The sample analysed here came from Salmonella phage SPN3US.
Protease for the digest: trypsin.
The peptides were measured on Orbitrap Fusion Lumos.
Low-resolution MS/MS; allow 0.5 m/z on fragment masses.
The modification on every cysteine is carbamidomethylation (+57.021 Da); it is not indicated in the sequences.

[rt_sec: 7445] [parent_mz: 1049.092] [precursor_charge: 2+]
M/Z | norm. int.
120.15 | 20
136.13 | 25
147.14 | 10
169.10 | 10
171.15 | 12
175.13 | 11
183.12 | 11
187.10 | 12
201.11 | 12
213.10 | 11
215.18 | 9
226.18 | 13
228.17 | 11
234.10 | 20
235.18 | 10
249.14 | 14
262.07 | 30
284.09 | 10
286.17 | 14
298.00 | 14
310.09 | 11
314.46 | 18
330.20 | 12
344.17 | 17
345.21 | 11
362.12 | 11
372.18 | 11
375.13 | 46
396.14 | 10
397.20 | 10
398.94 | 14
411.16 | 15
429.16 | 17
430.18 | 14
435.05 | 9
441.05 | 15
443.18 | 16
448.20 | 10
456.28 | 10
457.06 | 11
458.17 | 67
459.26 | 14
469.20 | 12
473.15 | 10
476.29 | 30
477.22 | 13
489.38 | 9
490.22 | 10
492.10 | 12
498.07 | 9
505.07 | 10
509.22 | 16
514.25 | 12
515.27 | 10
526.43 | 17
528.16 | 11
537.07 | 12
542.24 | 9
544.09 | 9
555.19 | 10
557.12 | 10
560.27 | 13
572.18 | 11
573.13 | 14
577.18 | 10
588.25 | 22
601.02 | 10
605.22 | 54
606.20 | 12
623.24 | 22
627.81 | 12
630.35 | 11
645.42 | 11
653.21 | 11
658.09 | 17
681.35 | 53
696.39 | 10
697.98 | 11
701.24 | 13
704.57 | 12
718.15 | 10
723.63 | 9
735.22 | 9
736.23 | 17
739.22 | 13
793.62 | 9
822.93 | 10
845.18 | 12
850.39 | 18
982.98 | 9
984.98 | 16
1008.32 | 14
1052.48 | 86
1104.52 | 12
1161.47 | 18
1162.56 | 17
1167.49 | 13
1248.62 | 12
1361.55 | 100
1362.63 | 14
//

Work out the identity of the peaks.
- imm F, 120.15
- y1, 175.13
- a2, 234.10
- b2, 262.07
- b3, 375.13
- a4, 448.20
- b4-H2O, 458.17
- b4-H2O isotope, 459.26
- b4, 476.29
- b4 isotope, 477.22
- y4-NH3, 528.16
- b5-H2O, 605.22
- b5, 623.24
- y5, 658.09
- y12++, 681.35
- b6-H2O, 718.15
- b6, 736.23
- y9, 1052.48
- y10, 1167.49
- y12, 1361.55
- y12 isotope, 1362.63

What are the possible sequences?
NFLTFIPPDPALILEQLR, 99%

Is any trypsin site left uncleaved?
No.

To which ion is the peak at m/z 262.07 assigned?
m/z 262.07 is assigned as b2, that is, the first 2 residues (NF), charge 1+.

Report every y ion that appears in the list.
y1, y5, y9, y10 and y12.

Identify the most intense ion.
m/z 1361.55 corresponds to y12, i.e. the last 12 residues (PPDPALILEQLR), charge 1+.